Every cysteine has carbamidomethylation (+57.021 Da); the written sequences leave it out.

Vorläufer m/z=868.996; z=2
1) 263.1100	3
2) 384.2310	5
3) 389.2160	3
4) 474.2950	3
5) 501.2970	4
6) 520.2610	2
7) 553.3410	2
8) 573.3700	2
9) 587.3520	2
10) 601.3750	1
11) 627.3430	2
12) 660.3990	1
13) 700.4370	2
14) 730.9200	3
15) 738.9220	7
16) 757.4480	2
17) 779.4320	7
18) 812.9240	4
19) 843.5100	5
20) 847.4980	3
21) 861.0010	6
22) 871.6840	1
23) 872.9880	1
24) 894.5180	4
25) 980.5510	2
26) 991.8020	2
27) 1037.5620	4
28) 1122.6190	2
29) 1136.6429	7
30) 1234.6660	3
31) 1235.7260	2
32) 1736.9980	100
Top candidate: FLQIVVGHPLLQTGSK
ID confidence: 0.90
Modified residues: none
Formula: C81H133N21O21
Protein match: Sorting nexin-3 (PDIGIT_LOCUS8898, A0A9W4XWD1)
Organism: Periconia digitata
Order not fixed by the main ion series: F1-L2, P9-K16
Annotated peaks: {"389.2160": "b3", "601.3750": "b5", "700.4370": "b6", "738.9220": "y14^2", "757.4480": "b7", "843.5100": "y8", "894.5180": "b8", "980.5510": "y9", "1037.5620": "y10", "1136.6429": "y11", "1235.7260": "y12", "1736.9980": "parent"}

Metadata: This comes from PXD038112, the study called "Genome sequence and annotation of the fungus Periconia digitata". This one is from Periconia digitata. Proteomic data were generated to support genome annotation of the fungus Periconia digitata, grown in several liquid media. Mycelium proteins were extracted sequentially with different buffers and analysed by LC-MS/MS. Digested with trypsin. The instrument was timsTOF Pro.